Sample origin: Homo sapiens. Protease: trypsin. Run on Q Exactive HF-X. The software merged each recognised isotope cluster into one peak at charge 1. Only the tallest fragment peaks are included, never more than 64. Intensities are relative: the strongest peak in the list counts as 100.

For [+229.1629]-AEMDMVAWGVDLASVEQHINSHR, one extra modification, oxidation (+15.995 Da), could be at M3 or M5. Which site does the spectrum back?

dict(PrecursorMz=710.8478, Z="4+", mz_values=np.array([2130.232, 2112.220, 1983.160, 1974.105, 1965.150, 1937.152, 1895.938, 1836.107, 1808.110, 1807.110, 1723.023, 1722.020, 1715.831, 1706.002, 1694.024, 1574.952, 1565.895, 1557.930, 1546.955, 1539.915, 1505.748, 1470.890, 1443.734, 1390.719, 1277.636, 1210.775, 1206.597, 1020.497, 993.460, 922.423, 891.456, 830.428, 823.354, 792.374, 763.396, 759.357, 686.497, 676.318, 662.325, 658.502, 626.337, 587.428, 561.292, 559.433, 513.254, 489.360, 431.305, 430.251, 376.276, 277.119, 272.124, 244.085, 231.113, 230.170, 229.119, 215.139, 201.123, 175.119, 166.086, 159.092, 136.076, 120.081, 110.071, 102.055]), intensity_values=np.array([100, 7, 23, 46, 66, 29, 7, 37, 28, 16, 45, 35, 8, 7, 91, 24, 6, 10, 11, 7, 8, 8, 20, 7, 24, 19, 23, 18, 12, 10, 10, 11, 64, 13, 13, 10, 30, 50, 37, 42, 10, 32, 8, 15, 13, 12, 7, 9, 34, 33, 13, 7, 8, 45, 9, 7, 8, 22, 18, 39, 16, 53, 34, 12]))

The site is M5, and the peptide is written [+229.1629]-AEMDM[+15.9949]VAWGVDLASVEQHINSHR. The fragment evidence, b(3) at 561.292 and b(4) at 676.318, agrees with M5 but not with M3.

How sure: high, 99%
Fragment ions:
102.055	immonium E
110.071	immonium H
159.092	immonium W
175.119	y(1)
230.170	cleaved tag
272.124	internal-GVD
430.251	b(2)
513.254	y(4)
561.292	b(3)
626.337	y(5)
676.318	b(4)
759.357	b(5)-CH4SO
763.396	y(6)
823.354	b(5)
891.456	y(7)
922.423	b(6)
993.460	b(7)
1020.497	y(8)
1206.597	y(10)
1277.636	y(11)
1390.719	y(12)
1505.748	y(13)